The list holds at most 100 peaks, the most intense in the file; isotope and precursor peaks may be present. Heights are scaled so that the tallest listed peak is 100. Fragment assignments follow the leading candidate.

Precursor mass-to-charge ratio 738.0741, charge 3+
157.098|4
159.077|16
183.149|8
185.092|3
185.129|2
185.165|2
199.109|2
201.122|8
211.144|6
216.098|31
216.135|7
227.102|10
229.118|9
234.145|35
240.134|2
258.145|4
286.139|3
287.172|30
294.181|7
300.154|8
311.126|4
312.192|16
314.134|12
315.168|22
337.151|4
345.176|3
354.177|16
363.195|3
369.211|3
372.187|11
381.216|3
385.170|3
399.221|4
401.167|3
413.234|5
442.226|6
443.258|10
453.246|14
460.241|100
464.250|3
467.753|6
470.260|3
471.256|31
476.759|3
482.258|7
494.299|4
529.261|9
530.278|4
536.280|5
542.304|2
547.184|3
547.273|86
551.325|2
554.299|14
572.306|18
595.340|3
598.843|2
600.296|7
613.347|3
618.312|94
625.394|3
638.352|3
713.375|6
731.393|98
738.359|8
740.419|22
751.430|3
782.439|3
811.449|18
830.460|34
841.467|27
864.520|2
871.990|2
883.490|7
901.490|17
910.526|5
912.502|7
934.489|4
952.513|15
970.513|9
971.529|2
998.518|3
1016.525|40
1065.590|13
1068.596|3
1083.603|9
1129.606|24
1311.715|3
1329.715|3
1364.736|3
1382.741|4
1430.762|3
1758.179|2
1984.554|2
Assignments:
y2 +SK 234.145
y4 +PE 460.241
y5 +S 547.273
y6 +A 618.312
y7 +L 731.393
y8 +V 830.460
y9 +A 901.490
y10 +D 1016.525
y11 +L 1129.606
y13 +SI 1329.715
y14 +T 1430.762
b2 +SA 159.077
b3 +G 216.098
b4 +V 315.168
b5 +G 372.187
b6 +V 471.256
b7 +T 572.306
b9 +PL 782.439
b10 +T 883.490
b11 +S 970.513
b12 +I 1083.603
b14 +LD 1311.715
b15 +A 1382.741
y2-H2O 216.135
y3-H2O 345.176
y4-H2O 442.226
y5-H2O 529.261
y6-H2O 600.296
y7-H2O 713.375
y10-H2O 998.518
y12-NH3++ 613.347
y18-NH3++ 912.502
b5-H2O 354.177
b6-H2O 453.246
b7-H2O 554.299
b11-H2O 952.513
b12-H2O 1065.590
b15-H2O 1364.736
a4 287.172
a6 443.258
int. GV 157.098
int. PL-CO 183.149
int. SP 185.092
int. LA 185.129
int. TP 199.109
int. VT 201.122
int. PL 211.144
int. PE 227.102
int. LD 229.118
int. GVT-H2O 240.134
int. GVT 258.145
int. DAV 286.139
int. TPL-H2O 294.181
int. LDA 300.154
int. TPL 312.192
int. SPE 314.134
int. LASP 369.211
int. ASPE 385.170
int. PLTS 399.221
int. SPES 401.167
int. PLTSIL 625.394
Hits:
- SAGVGVTPLTSILDAVLASPESK: 0.99
Formula: C97H166N24O34
Intensity explained: 85%
Bonds covered: 18 of 22

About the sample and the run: The sample originates from Verticillium dahliae JR2. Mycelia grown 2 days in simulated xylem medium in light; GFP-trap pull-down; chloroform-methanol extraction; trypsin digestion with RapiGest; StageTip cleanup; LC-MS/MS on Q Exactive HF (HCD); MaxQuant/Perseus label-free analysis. Conditions of this sample: strain: JR2; material: mycelium; medium: simulated xylem medium; time: 2 days; extract: GFP pull-down eluate. Protease for the digest: trypsin. The peptides were measured on Q Exactive HF. The software merged each recognised isotope cluster into one peak at charge 1.